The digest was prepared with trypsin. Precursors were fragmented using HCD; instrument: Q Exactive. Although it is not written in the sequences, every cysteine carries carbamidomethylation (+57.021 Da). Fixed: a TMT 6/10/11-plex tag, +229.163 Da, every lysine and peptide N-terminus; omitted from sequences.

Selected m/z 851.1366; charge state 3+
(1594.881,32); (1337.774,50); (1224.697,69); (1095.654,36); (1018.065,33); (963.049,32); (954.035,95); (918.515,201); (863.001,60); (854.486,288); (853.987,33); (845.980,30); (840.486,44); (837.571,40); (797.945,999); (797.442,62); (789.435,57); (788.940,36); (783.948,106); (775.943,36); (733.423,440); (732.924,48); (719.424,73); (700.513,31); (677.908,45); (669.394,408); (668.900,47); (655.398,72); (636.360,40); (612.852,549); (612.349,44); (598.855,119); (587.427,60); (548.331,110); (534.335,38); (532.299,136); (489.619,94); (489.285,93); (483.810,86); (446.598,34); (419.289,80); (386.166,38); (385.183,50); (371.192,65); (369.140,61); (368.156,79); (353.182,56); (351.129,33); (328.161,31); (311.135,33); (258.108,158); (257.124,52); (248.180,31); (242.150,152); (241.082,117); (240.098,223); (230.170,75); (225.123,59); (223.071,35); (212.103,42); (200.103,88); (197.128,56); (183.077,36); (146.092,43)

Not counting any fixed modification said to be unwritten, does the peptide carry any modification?
None.

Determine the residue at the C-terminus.
Q, that is, glutamine.

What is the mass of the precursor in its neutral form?
In daltons, 2550.388, from (m/z − 1.00728) × 3.

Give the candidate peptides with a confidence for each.
  KLHEEEIQELQAQIQEQ | 90%

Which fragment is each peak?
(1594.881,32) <b9+>; (1337.774,50) <b7+>; (1224.697,69) <b6+>; (1095.654,36) <b5+>; (1018.065,33) <b13++>; (963.049,32) <?>; (954.035,95) <b12++>; (918.515,201) <b11++>; (863.001,60) <?>; (854.486,288) <b10++>; (853.987,33) <?>; (845.980,30) <b10-NH3++>; (840.486,44) <?>; (837.571,40) <b3+>; (797.945,999) <b9++>; (797.442,62) <?>; (789.435,57) <b9-NH3++>; (788.940,36) <b9-H2O++>; (783.948,106) <?>; (775.943,36) <?>; (733.423,440) <b8++>; (732.924,48) <?>; (719.424,73) <?>; (700.513,31) <b2+>; (677.908,45) <?>; (669.394,408) <b7++>; (668.900,47) <?>; (655.398,72) <?>; (636.360,40) <?>; (612.852,549) <b6++>; (612.349,44) <?>; (598.855,119) <?>; (587.427,60) <b1+>; (548.331,110) <b5++>; (534.335,38) <?>; (532.299,136) <?>; (489.619,94) <?>; (489.285,93) <?>; (483.810,86) <b4++>; (446.598,34) <?>; (419.289,80) <b3++>; (386.166,38) <y3-H2O+>; (385.183,50) <?>; (371.192,65) <internal EIQ>; (369.140,61) <?>; (368.156,79) <?>; (353.182,56) <internal EIQ-H2O>; (351.129,33) <?>; (328.161,31) <internal QAQ>; (311.135,33) <?>; (258.108,158) <y2-H2O+>; (257.124,52) <?>; (248.180,31) <?>; (242.150,152) <internal IQ>; (241.082,117) <?>; (240.098,223) <?>; (230.170,75) <tag ion>; (225.123,59) <?>; (223.071,35) <?>; (212.103,42) <?>; (200.103,88) <internal QA>; (197.128,56) <?>; (183.077,36) <?>; (146.092,43) <?>

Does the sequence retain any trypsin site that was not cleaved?
1 (after K1).